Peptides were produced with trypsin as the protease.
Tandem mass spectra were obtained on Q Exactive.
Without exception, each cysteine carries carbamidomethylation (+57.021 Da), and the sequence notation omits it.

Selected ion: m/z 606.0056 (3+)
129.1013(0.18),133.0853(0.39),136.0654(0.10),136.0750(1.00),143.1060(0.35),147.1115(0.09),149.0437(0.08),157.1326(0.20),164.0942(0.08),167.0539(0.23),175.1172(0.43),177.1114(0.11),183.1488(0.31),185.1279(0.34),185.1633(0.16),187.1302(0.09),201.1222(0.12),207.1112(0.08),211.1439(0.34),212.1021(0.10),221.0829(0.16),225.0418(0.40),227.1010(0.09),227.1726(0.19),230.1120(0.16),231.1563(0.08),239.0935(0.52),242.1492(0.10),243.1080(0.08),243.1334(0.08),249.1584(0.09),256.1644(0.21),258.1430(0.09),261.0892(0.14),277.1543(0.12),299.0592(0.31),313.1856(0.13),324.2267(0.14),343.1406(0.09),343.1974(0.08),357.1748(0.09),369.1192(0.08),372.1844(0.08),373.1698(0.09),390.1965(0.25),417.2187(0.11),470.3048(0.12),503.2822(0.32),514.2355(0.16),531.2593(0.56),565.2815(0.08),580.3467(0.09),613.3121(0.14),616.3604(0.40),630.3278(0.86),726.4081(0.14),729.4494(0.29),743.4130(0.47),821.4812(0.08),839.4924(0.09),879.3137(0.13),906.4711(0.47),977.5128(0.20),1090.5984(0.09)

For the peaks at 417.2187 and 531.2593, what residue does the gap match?
Spacing 114.0406 -> asparagine (N), residue mass 114.0429.

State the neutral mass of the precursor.
Computed: 1814.995 Da. Method: (m/z − 1.00728) × 3.

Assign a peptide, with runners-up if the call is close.
LAALQTQLAYLVNQNR
Confidence in the match: 99%

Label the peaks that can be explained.
136.0750 [imm. Y]; 157.1326 [a2]; 175.1172 [y1]; 185.1279 [b2]; 212.1021 [internal QT-18]; 230.1120 [internal QT]; 242.1492 [internal LQ]; 243.1080 [internal NQ]; 249.1584 [internal YL-28]; 256.1644 [b3]; 277.1543 [internal YL]; 313.1856 [internal ALQ]; 343.1974 [internal LQT]; 417.2187 [y3]; 514.2355 [y4-17]; 531.2593 [y4]; 580.3467 [b6-18]; 630.3278 [y5]; 726.4081 [b7]; 743.4130 [y6]; 821.4812 [b8-18]; 839.4924 [b8]; 906.4711 [y7]; 977.5128 [y8]; 1090.5984 [y9]
Probable co-eluting peptide: MECSLEEPLILINEK [z=3] - 147.1115 [y1]; 261.0892 [b2]; 390.1965 [y3]; 503.2822 [y4]; 616.3604 [y5]; 729.4494 [y6]; 879.3137 [b7]